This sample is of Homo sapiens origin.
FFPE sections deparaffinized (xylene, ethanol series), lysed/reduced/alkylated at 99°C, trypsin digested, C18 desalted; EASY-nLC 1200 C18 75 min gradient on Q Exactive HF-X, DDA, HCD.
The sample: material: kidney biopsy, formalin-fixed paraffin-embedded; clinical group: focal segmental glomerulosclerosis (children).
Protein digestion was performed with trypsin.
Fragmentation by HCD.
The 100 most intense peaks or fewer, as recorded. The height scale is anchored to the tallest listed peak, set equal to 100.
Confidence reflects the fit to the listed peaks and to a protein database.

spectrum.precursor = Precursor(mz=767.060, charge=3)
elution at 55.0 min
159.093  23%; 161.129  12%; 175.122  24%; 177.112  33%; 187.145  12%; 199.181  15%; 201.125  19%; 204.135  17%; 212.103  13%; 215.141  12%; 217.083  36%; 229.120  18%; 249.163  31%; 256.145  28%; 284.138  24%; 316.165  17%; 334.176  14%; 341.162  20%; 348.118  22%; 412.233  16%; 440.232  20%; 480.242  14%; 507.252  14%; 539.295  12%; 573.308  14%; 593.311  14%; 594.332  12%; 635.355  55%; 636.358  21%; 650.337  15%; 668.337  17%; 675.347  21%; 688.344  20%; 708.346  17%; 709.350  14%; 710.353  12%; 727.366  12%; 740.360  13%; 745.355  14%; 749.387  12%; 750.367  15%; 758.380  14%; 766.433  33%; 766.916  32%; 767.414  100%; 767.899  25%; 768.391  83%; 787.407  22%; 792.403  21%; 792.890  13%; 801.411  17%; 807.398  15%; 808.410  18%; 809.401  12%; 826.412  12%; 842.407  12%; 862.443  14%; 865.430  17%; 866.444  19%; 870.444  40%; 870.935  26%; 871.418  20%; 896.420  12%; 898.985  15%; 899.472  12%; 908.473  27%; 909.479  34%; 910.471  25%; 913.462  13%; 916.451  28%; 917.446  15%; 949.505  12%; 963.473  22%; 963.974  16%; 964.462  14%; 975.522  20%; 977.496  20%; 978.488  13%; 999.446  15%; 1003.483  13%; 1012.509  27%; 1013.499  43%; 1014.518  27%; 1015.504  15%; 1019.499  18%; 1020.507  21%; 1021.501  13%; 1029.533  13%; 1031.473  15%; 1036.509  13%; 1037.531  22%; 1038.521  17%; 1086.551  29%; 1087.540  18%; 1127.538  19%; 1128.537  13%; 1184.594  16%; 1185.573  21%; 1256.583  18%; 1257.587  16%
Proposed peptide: not identified